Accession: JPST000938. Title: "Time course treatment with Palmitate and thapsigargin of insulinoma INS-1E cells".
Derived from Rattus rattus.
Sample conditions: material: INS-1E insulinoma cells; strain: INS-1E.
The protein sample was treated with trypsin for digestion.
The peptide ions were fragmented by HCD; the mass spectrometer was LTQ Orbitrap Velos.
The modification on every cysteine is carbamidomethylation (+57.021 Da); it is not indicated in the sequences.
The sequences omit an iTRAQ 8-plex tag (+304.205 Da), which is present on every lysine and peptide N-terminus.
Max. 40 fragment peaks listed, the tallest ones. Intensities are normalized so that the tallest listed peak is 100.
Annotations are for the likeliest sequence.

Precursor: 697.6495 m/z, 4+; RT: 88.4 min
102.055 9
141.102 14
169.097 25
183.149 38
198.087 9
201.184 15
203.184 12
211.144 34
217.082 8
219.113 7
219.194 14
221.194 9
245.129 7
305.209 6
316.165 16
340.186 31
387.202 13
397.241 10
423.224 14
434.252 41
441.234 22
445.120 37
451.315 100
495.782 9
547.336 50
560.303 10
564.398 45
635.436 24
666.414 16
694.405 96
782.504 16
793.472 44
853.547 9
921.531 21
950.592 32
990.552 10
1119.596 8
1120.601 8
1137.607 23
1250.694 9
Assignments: 451.315 -> y1 +K, 564.398 -> y2 +I, 635.436 -> y3 +A, 782.504 -> y4 +F, 853.547 -> y5 +A, 950.592 -> y6 +P, 434.252 -> b1 +E, 547.336 -> b2 +L, 694.405 -> b3 +F, 793.472 -> b4 +V, 921.531 -> b5 +Q, 1137.607 -> b7 +SE, 1250.694 -> b8 +I, 990.552 -> b6-H2O, 1119.596 -> b7-H2O, 666.414 -> a3, 141.102 -> int. PA-CO, 169.097 -> int. PA, 183.149 -> int. PL-CO, 211.144 -> int. PL, 217.082 -> int. SE, 219.113 -> int. AF, 245.129 -> int. FP, 316.165 -> int. PAF, 340.186 -> int. PLE, 387.202 -> int. PAFA, 441.234 -> int. PLET, 102.055 -> Imm-E, 305.209 -> intact tag, 1120.601 -> b7-H2O M+1
Shortlist:
1. ELFVQSEIFPLETPAFAIK, probability 0.99
Bond coverage: 13 of 18; Protein: GMP synthase [glutamine-hydrolyzing] (Gmps, Q4V7C6); Measured neutral mass: 2786.569 Da